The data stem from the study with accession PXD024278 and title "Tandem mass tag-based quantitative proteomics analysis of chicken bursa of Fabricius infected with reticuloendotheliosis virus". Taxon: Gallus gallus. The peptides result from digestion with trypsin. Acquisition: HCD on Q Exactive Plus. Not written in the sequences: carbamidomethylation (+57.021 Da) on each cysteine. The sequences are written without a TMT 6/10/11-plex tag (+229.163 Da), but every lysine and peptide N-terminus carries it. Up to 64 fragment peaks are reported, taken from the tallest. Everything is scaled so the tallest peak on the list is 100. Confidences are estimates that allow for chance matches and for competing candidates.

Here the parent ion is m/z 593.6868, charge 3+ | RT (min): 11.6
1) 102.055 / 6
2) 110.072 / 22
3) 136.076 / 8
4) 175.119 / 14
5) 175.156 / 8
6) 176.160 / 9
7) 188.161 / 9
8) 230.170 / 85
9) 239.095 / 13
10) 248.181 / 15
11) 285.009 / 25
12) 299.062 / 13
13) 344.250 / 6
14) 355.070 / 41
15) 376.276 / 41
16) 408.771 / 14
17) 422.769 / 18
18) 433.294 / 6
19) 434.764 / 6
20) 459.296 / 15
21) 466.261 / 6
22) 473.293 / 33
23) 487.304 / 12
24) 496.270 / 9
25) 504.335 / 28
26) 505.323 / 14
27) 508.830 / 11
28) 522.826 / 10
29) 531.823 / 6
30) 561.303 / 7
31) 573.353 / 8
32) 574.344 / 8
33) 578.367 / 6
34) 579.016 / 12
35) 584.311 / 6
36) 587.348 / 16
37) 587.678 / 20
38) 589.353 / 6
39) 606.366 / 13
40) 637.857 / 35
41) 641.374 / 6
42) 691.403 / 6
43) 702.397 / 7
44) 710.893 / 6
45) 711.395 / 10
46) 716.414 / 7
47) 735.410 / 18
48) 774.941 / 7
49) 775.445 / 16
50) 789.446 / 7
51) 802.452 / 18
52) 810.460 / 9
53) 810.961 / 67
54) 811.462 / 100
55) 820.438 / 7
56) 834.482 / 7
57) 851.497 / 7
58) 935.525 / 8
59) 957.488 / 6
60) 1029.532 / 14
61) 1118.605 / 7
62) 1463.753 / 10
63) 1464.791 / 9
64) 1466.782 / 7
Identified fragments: y1 +K 376.276 | y2 +E 505.323 | y3 +T 606.366 | y4 +E 735.410 | y5 +V 834.482 | y6 +T 935.525 | b3++ +KQE 422.769 | b4++ +T 473.293 | b5++ +V 522.826 | b6++ +E 587.348 | b8++ +TE 702.397 | y2-H2O 487.304 | immonium E 102.055 | intact tag 230.170
ID: KQETVETEK
Confidence: 99%
Runners-up: n/a
Chemical formula: C69[13C]12H138N15[15N]3O25
Precursor mass error: -0.5 ppm
Share of listed intensity explained: 29%
Cleavages seen: 6 of 8
From protein: [histone H4]-lysine(20) N-methyltransferase (KMT5A, A0A8V0ZUS5)
Protein positions: 220-228
Residues whose order the peaks leave open: K1-E3